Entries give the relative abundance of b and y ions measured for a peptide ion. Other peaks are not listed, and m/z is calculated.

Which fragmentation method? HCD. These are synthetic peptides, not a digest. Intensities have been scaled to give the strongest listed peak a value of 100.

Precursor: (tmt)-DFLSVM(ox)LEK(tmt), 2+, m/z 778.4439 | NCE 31
```text
mass: 345.197 | i: 73 | id: b1
mass: 376.276 | i: 73 | id: y1
mass: 492.266 | i: 64 | id: b2
mass: 505.318 | i: 33 | id: y2
mass: 605.350 | i: 100 | id: b3
mass: 606.349 | i: 17 | id: y8 2+
mass: 618.402 | i: 41 | id: y3
mass: 692.382 | i: 54 | id: b4
mass: 765.438 | i: 40 | id: y4
mass: 791.450 | i: 71 | id: b5
mass: 864.506 | i: 18 | id: y5
mass: 938.485 | i: 21 | id: b6
mass: 951.538 | i: 55 | id: y6
mass: 1051.570 | i: 16 | id: b7
mass: 1064.622 | i: 24 | id: y7
mass: 1180.612 | i: 35 | id: b8
mass: 1211.691 | i: 31 | id: y8
```

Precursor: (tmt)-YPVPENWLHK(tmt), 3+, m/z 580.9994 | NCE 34
```text
mass: 257.171 | i: 48 | id: y2 2+
mass: 313.713 | i: 13 | id: y3 2+
mass: 376.276 | i: 46 | id: y1
mass: 393.234 | i: 23 | id: b1
mass: 406.753 | i: 6 | id: y4 2+
mass: 463.774 | i: 6 | id: y5 2+
mass: 490.286 | i: 3 | id: b2
mass: 513.335 | i: 100 | id: y2
mass: 576.822 | i: 12 | id: y7 2+
mass: 589.355 | i: 55 | id: b3
mass: 626.419 | i: 24 | id: y3
mass: 674.882 | i: 4 | id: y9 2+
mass: 812.498 | i: 4 | id: y4
mass: 815.450 | i: 14 | id: b5
mass: 926.541 | i: 2 | id: y5
mass: 929.493 | i: 33 | id: b6
mass: 1055.583 | i: 1 | id: y6
mass: 1115.572 | i: 7 | id: b7
mass: 1152.636 | i: 2 | id: y7
mass: 1228.656 | i: 4 | id: b8
```

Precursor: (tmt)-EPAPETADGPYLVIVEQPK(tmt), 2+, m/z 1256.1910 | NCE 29
```text
mass: 359.213 | i: 53 | id: b1
mass: 376.276 | i: 7 | id: y1
mass: 456.266 | i: 3 | id: b2
mass: 473.328 | i: 100 | id: y2
mass: 527.303 | i: 36 | id: b3
mass: 601.387 | i: 27 | id: y3
mass: 730.430 | i: 29 | id: y4
mass: 753.398 | i: 13 | id: b5
mass: 829.498 | i: 31 | id: y5
mass: 854.446 | i: 7 | id: b6
mass: 925.483 | i: 13 | id: b7
mass: 942.582 | i: 27 | id: y6
mass: 993.043 | i: 13 | id: y16 2+
mass: 1040.510 | i: 85 | id: b8
mass: 1077.088 | i: 40 | id: y18 2+
mass: 1097.531 | i: 14 | id: b9
mass: 1154.735 | i: 6 | id: y8
mass: 1317.798 | i: 2 | id: y9
mass: 1357.647 | i: 9 | id: b11
mass: 1414.851 | i: 10 | id: y10
mass: 1470.731 | i: 12 | id: b12
mass: 1471.872 | i: 60 | id: y11
mass: 1569.800 | i: 20 | id: b13
mass: 1586.899 | i: 9 | id: y12
mass: 1657.936 | i: 6 | id: y13
mass: 1682.884 | i: 13 | id: b14
mass: 1758.984 | i: 6 | id: y14
mass: 1781.952 | i: 12 | id: b15
mass: 1910.995 | i: 11 | id: b16
mass: 1985.079 | i: 13 | id: y16
```

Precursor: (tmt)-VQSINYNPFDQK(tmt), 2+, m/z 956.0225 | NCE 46
```text
mass: 329.239 | i: 100 | id: b1
mass: 376.276 | i: 32 | id: y1
mass: 457.297 | i: 100 | id: b2
mass: 504.334 | i: 48 | id: y2
mass: 544.329 | i: 84 | id: b3
mass: 619.361 | i: 12 | id: y3
mass: 657.413 | i: 22 | id: b4
mass: 766.430 | i: 4 | id: y4
mass: 771.456 | i: 40 | id: b5
mass: 863.482 | i: 15 | id: y5
mass: 934.520 | i: 5 | id: b6
mass: 977.525 | i: 2 | id: y6
mass: 1048.562 | i: 5 | id: b7
```

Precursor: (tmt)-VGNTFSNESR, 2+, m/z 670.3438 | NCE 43
```text
mass: 175.119 | i: 71 | id: y1
mass: 262.151 | i: 100 | id: y2
mass: 329.239 | i: 45 | id: b1
mass: 386.260 | i: 19 | id: b2
mass: 391.194 | i: 9 | id: y3
mass: 500.303 | i: 49 | id: b3
mass: 505.237 | i: 8 | id: y4
mass: 592.269 | i: 12 | id: y5
mass: 601.351 | i: 66 | id: b4
mass: 739.337 | i: 12 | id: y6
mass: 748.419 | i: 24 | id: b5
mass: 835.451 | i: 15 | id: b6
mass: 840.385 | i: 11 | id: y7
mass: 949.494 | i: 16 | id: b7
mass: 954.428 | i: 5 | id: y8
mass: 1011.449 | i: 32 | id: y9
mass: 1078.537 | i: 6 | id: b8
```

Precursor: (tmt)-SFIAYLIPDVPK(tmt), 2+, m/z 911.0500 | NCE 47
```text
mass: 317.202 | i: 73 | id: b1
mass: 376.276 | i: 37 | id: y1
mass: 464.271 | i: 93 | id: b2
mass: 473.328 | i: 100 | id: y2
mass: 572.397 | i: 18 | id: y3
mass: 577.355 | i: 73 | id: b3
mass: 648.392 | i: 96 | id: b4
mass: 687.424 | i: 2 | id: y4
mass: 784.477 | i: 15 | id: y5
mass: 811.455 | i: 43 | id: b5
mass: 897.561 | i: 2 | id: y6
mass: 924.539 | i: 9 | id: b6
```

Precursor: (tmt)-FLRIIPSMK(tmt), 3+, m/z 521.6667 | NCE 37
```text
mass: 323.716 | i: 44 | id: b3 2+
mass: 346.204 | i: 20 | id: y4 2+
mass: 376.276 | i: 18 | id: y1
mass: 377.239 | i: 9 | id: b1
mass: 380.258 | i: 11 | id: b4 2+
mass: 436.800 | i: 12 | id: b5 2+
mass: 485.326 | i: 3 | id: b6 2+
mass: 490.323 | i: 10 | id: b2
mass: 507.316 | i: 18 | id: y2
mass: 528.842 | i: 6 | id: b7 2+
mass: 593.881 | i: 6 | id: y8 2+
mass: 594.348 | i: 31 | id: y3
mass: 646.424 | i: 3 | id: b3
mass: 691.401 | i: 100 | id: y4
mass: 759.508 | i: 2 | id: b4
mass: 804.485 | i: 9 | id: y5
mass: 872.592 | i: 7 | id: b5
mass: 917.569 | i: 4 | id: y6
mass: 1056.677 | i: 2 | id: b7
mass: 1187.717 | i: 2 | id: b8
```

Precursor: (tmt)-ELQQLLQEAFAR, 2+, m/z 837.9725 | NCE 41
```text
mass: 175.119 | i: 61 | id: y1
mass: 246.156 | i: 11 | id: y2
mass: 359.213 | i: 100 | id: b1
mass: 393.224 | i: 10 | id: y3
mass: 464.262 | i: 49 | id: y4
mass: 472.297 | i: 44 | id: b2
mass: 538.298 | i: 1 | id: y9 2+
mass: 593.304 | i: 11 | id: y5
mass: 600.355 | i: 55 | id: b3
mass: 721.363 | i: 12 | id: y6
mass: 728.414 | i: 82 | id: b4
mass: 834.447 | i: 19 | id: y7
mass: 841.498 | i: 53 | id: b5
mass: 947.531 | i: 16 | id: y8
mass: 954.582 | i: 26 | id: b6
mass: 1075.589 | i: 14 | id: y9
mass: 1082.641 | i: 8 | id: b7
mass: 1203.648 | i: 14 | id: y10
mass: 1211.683 | i: 7 | id: b8
mass: 1282.720 | i: 4 | id: b9
mass: 1316.732 | i: 21 | id: y11
mass: 1429.789 | i: 1 | id: b10
```

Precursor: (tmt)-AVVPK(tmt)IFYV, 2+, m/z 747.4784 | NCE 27
```text
mass: 281.150 | i: 4 | id: y2
mass: 301.207 | i: 33 | id: b1
mass: 400.276 | i: 48 | id: b2
mass: 477.331 | i: 15 | id: b5 2+
mass: 499.344 | i: 78 | id: b3
mass: 533.873 | i: 59 | id: b6 2+
mass: 607.407 | i: 100 | id: b7 2+
mass: 688.939 | i: 92 | id: b8 2+
mass: 898.560 | i: 3 | id: y5
mass: 995.613 | i: 66 | id: y6
mass: 1094.681 | i: 19 | id: y7
mass: 1193.750 | i: 16 | id: y8
```

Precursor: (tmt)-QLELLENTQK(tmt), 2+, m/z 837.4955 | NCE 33
```text
mass: 358.229 | i: 100 | id: b1
mass: 376.276 | i: 57 | id: y1
mass: 471.313 | i: 42 | id: b2
mass: 504.334 | i: 28 | id: y2
mass: 600.355 | i: 85 | id: b3
mass: 605.382 | i: 24 | id: y3
mass: 713.440 | i: 54 | id: b4
mass: 719.425 | i: 41 | id: y4
mass: 826.524 | i: 42 | id: b5
mass: 848.468 | i: 41 | id: y5
mass: 955.566 | i: 28 | id: b6
mass: 961.552 | i: 29 | id: y6
mass: 1069.609 | i: 13 | id: b7
mass: 1074.636 | i: 23 | id: y7
mass: 1170.657 | i: 7 | id: b8
mass: 1203.678 | i: 17 | id: y8
mass: 1298.715 | i: 6 | id: b9
mass: 1316.762 | i: 24 | id: y9
```